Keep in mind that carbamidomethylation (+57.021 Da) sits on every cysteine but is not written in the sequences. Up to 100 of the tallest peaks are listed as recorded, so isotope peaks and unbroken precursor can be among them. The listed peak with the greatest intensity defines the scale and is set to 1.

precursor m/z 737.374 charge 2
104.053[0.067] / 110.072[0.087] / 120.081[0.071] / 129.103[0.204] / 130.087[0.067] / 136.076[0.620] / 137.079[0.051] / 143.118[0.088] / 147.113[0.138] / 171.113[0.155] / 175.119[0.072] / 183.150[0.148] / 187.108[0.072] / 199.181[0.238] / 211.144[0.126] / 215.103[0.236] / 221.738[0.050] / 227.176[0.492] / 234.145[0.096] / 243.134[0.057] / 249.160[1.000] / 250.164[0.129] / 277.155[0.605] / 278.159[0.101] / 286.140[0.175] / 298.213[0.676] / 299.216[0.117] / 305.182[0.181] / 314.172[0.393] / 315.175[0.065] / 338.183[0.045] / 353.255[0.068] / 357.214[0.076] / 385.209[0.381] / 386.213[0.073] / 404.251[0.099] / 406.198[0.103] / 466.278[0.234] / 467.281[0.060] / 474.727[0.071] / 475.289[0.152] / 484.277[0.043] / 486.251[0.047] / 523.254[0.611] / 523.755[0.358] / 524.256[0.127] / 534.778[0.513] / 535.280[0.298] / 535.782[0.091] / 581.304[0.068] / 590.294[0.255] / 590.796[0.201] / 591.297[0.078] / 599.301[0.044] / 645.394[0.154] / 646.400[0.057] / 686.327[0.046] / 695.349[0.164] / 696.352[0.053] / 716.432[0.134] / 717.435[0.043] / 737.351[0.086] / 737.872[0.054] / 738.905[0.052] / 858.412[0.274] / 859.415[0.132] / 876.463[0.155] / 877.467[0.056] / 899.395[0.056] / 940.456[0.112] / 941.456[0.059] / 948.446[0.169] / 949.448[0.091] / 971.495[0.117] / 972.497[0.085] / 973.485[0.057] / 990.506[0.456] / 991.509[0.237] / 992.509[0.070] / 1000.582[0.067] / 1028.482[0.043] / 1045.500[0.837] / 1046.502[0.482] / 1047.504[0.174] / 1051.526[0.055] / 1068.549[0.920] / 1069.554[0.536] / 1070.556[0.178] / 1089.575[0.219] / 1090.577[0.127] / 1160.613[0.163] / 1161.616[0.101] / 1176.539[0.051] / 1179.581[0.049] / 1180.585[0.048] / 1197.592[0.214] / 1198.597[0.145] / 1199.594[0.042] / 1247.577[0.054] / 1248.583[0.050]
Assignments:
129.103 → y1-H2O+
130.087 → y1-NH3+
136.076 → Imm-Y
137.079 → Imm-Y M+1
147.113 → y1+
249.160 → a2+
250.164 → a2+ M+1
277.155 → b2+
278.159 → b2+ M+1
406.198 → b3+
466.278 → y3+
467.281 → y3+ M+1
486.251 → y7++
534.778 → y8++
535.280 → y8++ M+1
535.782 → y8++ M+2
581.304 → y4+
590.294 → y9-H2O++
590.796 → y9-H2O++ M+1
591.297 → y9-H2O++ M+2
599.301 → y9++
695.349 → y5+
696.352 → y5+ M+1
858.412 → y6+
859.415 → y6+ M+1
971.495 → y7+
972.497 → y7+ M+1
1051.526 → y8-NH3+
1068.549 → y8+
1069.554 → y8+ M+1
1070.556 → y8+ M+2
1179.581 → y9-H2O+
1180.585 → y9-H2O+ M+1
1197.592 → y9+
1198.597 → y9+ M+1
1199.594 → y9+ M+2
Interpretation: YLEPLYNDYRK (prob. 0.99)
PTMs: none
Elemental formula: C69H100N16O20
Matched intensity: 44%
Source protein: Pre-mRNA-splicing factor 38A (PRPF38A, Q8NAV1)
Protein's organism: Homo sapiens
Precursor neutral mass: 1472.733 Da

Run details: Material from Homo sapiens was analysed. Recorded for this sample: material: bladder tissue; method: LC-MS/MS, Q Exactive HF. The protease here was trypsin. These are HCD spectra.